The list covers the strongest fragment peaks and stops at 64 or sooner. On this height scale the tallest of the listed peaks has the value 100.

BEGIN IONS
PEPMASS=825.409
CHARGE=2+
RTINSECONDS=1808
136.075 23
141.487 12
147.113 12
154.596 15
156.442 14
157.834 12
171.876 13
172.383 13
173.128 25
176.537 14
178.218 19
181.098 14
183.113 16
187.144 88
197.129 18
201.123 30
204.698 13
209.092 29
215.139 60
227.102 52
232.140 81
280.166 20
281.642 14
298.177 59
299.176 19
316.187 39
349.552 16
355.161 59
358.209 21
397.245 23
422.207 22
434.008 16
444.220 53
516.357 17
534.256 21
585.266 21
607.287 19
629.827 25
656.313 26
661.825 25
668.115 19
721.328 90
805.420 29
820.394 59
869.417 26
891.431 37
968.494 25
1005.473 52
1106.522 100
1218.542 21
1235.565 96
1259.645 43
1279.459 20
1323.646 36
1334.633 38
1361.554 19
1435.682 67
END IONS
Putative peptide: TITVETNAVNYPDGR [99%]
Mods: none; Chemical formula: C70H112N20O26; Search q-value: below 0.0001; Species: Flavobacterium johnsoniae; Measured neutral mass: 1648.803 Da
Peaks accounted for:
| m/z | ion |
|---|---|
| 232.14 | y2 |
| 444.22 | y4 |
| 607.29 | y5 |
| 721.33 | y6 |
| 820.39 | y7 |
| 891.43 | y8 |
| 1005.47 | y9 |
| 1106.52 | y10 |
| 1235.57 | y11 |
| 1334.63 | y12 |
| 1435.68 | y13 |
| 215.14 | b2 |
| 316.19 | b3 |
| 1218.54 | y11-NH3 |
| 197.13 | b2-H2O |
| 298.18 | b3-H2O |
| 397.25 | b4-H2O |
| 187.14 | a2 |
| 173.13 | int. TV-CO |
| 183.11 | int. TV-H2O |
| 201.12 | int. TV |
| 136.08 | Y immonium |

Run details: The sample analysed here came from Flavobacterium johnsoniae UW101. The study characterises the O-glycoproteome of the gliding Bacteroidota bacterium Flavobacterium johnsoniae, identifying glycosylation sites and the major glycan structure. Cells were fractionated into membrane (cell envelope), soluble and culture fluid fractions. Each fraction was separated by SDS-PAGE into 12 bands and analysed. Sample conditions: strain: UW101; extract: SDS-PAGE gel bands, trypsin digest. Peptides were produced with trypsin as the protease. Mass spectrometer: Orbitrap Fusion Lumos.